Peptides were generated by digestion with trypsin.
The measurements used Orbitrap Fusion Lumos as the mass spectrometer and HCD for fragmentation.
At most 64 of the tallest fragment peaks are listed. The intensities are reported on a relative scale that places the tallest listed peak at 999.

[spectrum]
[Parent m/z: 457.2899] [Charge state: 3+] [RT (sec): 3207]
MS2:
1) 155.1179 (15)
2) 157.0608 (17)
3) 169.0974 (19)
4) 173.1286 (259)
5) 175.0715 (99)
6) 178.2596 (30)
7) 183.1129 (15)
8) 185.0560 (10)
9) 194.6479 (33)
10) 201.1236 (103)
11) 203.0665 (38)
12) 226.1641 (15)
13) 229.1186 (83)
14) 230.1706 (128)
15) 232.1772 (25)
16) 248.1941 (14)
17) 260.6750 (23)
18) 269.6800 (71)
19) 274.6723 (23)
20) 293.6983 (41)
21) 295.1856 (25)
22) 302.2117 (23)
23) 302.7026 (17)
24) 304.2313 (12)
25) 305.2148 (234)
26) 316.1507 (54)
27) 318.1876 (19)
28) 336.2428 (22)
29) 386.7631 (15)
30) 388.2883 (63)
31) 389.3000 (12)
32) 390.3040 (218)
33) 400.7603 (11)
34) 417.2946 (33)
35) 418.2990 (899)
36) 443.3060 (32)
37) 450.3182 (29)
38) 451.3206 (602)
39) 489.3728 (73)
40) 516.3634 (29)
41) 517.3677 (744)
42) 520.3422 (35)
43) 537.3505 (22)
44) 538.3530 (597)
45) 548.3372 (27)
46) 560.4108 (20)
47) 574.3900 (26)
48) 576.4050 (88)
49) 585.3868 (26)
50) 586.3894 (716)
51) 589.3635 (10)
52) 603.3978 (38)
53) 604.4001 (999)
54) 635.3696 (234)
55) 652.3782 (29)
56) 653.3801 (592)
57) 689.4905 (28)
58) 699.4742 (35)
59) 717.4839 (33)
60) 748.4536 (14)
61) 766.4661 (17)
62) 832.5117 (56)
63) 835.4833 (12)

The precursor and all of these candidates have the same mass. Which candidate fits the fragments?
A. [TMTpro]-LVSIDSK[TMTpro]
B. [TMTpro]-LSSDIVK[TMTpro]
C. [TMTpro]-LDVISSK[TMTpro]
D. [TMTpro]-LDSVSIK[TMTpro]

Answer A: [TMTpro]-LVSIDSK[TMTpro].

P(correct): 0.99
Peak assignments: 173.1286 is internal SI-CO, 175.0715 is internal DS-CO, 183.1129 is internal SI-H2O, 185.0560 is internal DS-H2O, 201.1236 is internal SI, 203.0665 is internal DS, 226.1641 is y1^2, 229.1186 is internal ID, 260.6750 is y2-H2O^2, 269.6800 is y2^2, 305.2148 is intact tag, 316.1507 is internal SID, 318.1876 is y3-H2O^2, 390.3040 is a1, 418.2990 is b1, 451.3206 is y1, 489.3728 is a2, 517.3677 is b2, 520.3422 is y2-H2O, 538.3530 is y2, 576.4050 is a3, 586.3894 is b3-H2O, 604.4001 is b3, 635.3696 is y3-H2O, 653.3801 is y3, 689.4905 is a4, 699.4742 is b4-H2O, 717.4839 is b4, 748.4536 is y4-H2O, 766.4661 is y4, 832.5117 is b5, 835.4833 is y5-H2O